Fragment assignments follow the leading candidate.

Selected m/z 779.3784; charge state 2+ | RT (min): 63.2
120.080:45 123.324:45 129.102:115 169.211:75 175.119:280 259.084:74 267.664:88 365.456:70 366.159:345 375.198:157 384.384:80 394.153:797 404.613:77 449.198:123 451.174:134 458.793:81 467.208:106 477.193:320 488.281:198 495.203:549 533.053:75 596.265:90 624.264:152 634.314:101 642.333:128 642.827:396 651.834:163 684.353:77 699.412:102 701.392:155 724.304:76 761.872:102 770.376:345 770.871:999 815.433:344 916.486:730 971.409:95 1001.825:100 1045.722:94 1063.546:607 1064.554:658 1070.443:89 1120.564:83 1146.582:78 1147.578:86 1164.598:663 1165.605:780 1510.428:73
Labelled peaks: {"Imm-F": 120.080, "y1": 175.119, "a3": 366.159, "y3": 375.198, "b3": 394.153, "a4": 467.208, "b4-H2O": 477.193, "y4": 488.281, "b4": 495.203, "b5-H2O": 624.264, "y11-H2O++": 642.333, "y11-NH3++": 642.827, "y6": 701.392, "parent-H2O++": 770.376, "parent-NH3++": 770.871, "y7": 815.433, "y8": 916.486, "b8": 971.409, "y9": 1063.546, "y9 isotope": 1064.554, "y10-H2O": 1146.582, "y10-NH3": 1147.578, "y10": 1164.598, "y10 isotope": 1165.605}
Proposed peptide: C(pyrocam)LHTFTNNVIAER
Assignment confidence: 0.70

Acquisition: The sample was sourced from Mus musculus. Conditions of this sample: strain: CD-1 IGS. Proteins were subjected to digestion with trypsin. Acquired on Orbitrap Fusion.